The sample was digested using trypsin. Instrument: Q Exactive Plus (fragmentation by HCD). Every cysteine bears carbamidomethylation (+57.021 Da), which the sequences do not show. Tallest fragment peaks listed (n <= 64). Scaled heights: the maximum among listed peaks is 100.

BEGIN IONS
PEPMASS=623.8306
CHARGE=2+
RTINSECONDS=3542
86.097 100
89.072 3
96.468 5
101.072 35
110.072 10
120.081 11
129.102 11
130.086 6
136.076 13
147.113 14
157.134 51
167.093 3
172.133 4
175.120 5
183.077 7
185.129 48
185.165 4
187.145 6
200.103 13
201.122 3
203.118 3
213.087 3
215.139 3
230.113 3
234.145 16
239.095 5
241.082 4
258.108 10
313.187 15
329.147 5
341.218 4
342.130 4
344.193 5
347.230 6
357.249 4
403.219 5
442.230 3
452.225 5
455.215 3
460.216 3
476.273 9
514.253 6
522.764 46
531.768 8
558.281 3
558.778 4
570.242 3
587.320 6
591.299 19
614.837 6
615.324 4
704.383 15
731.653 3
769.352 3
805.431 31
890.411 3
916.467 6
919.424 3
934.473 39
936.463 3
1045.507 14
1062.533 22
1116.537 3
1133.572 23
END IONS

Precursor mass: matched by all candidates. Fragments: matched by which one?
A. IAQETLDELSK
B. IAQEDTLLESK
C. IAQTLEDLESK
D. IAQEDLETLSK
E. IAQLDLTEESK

A (IAQETLDELSK). Ion matches (b and y): 15 for A, 12 for B, 10 for C, 12 for D and 8 for E.

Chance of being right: 99%
What each peak is: immonium L/I at 86.097; a(2) at 157.134; b(2) at 185.129; y(9)-H2O 2+ at 522.764; y(8) at 934.473; immonium Q at 101.072; y(7) at 805.431; y(10) at 1133.572; y(9) at 1062.533; y(5) at 591.299; y(2) at 234.145; y(6) at 704.383; b(3) at 313.187; y(9)-NH3 at 1045.507; y(1) at 147.113; AQ internal at 200.103; y(1)-H2O at 129.102; QE internal at 258.108; y(4) at 476.273; y(9) 2+ at 531.768; y(3) at 347.230; y(8)-H2O at 916.467; TL-CO internal at 187.145; y(1)-NH3 at 130.086; y(7) 2+ at 403.219; AQE internal at 329.147; y(10)-NH3 2+ at 558.778; b(4) at 442.230; TL internal at 215.139; y(10)-NH3 at 1116.537; y(10)-H2O 2+ at 558.281; QE-CO internal at 230.113; LS internal at 201.122